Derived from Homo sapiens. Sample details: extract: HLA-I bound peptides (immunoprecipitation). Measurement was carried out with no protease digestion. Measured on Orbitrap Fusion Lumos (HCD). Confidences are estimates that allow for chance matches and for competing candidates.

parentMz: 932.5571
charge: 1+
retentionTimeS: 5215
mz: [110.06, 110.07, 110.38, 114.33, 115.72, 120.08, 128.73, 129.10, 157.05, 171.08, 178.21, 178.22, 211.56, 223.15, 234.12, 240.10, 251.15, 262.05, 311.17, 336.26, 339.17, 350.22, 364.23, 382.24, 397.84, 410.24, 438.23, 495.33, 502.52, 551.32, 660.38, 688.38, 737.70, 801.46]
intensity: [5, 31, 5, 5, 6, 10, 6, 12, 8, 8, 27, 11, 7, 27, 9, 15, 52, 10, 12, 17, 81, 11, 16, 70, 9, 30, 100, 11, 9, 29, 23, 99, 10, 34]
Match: (pyro)-QQVVIHLI
Reliability: high, 99%
Other possibilities: nothing close
Modifications: cyclisation to pyroglutamate on the N-terminus | Chemical formula: C44H73N11O11 | Calculated mass: 931.5491 Da | Matched intensity: 79% | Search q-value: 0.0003 | Protein: Protein MMS22-like (MMS22L, Q6ZRQ5) | Taxon: Homo sapiens | Order not fixed by the main ion series: Q1-Q2
Annotated peaks: 110.07 (imm H) | 223.15 (internal-IH-CO) | 240.10 (b(2)) | 251.15 (internal-IH) | 311.17 (a(3)) | 339.17 (b(3)) | 350.22 (internal-VIH) | 364.23 (y(3)-H2O) | 382.24 (y(3)) | 410.24 (a(4)) | 438.23 (b(4)) | 495.33 (y(4)) | 551.32 (b(5)) | 660.38 (a(6)) | 688.38 (b(6)) | 801.46 (b(7))